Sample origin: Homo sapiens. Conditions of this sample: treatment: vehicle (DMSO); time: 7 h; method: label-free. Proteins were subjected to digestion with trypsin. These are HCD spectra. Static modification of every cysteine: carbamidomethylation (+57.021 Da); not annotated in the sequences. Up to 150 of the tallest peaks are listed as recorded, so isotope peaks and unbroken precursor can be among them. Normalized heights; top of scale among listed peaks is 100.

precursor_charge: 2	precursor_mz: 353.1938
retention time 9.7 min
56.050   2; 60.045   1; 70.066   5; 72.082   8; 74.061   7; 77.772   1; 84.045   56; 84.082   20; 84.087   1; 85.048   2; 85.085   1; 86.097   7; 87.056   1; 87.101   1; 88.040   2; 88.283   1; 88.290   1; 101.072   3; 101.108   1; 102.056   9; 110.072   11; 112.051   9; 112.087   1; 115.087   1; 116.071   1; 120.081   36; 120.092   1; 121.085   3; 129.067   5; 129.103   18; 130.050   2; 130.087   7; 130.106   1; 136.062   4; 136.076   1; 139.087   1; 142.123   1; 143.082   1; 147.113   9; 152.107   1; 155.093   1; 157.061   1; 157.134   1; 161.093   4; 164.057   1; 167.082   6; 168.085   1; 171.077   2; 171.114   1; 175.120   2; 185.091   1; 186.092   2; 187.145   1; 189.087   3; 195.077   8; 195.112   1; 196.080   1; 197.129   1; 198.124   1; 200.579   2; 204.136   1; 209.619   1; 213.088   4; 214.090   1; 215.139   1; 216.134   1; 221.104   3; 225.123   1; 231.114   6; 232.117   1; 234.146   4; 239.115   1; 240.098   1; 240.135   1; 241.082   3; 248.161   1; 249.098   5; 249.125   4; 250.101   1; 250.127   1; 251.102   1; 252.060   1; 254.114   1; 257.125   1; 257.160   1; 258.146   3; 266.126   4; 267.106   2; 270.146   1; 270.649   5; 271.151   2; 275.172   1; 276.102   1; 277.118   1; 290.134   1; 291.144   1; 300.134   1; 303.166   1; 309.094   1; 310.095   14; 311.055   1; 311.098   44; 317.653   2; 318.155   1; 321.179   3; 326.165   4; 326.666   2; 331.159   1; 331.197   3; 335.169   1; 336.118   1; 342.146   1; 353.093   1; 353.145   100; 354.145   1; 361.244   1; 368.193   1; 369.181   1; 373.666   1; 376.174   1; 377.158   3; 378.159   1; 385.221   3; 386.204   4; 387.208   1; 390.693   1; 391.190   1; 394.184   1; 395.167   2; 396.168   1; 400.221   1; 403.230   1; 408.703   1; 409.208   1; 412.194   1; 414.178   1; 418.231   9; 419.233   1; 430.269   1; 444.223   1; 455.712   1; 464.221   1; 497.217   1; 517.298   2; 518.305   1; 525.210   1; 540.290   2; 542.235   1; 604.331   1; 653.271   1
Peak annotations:
y1 +K: 147.113
y2 +S: 234.146
y3 +S: 321.179
y4 +P: 418.231
y4++: 209.619
y5 +V: 517.298
y6 +S: 604.331
b2 +TS: 189.087
y1-H2O: 129.103
y1-NH3: 130.087
y2-H2O: 216.134
y3-H2O: 303.166
y4-H2O: 400.221
b2-H2O: 171.077
b3-H2O: 270.146
a1: 74.061
a2: 161.093
immonium S: 60.045
immonium P: 70.066
immonium V: 72.082
immonium K-NH3: 84.082
immonium K: 101.108
immonium K-NH3 isotope: 85.085
y1-H2O isotope: 130.106
y4 isotope: 419.233
y5 isotope: 518.305
Interpretation: TSVPSSK
Confidence in the match: 0.99
Molecular formula: C29H52N8O12 | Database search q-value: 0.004 | Observed mass: 704.373 Da | Order taken from the database: none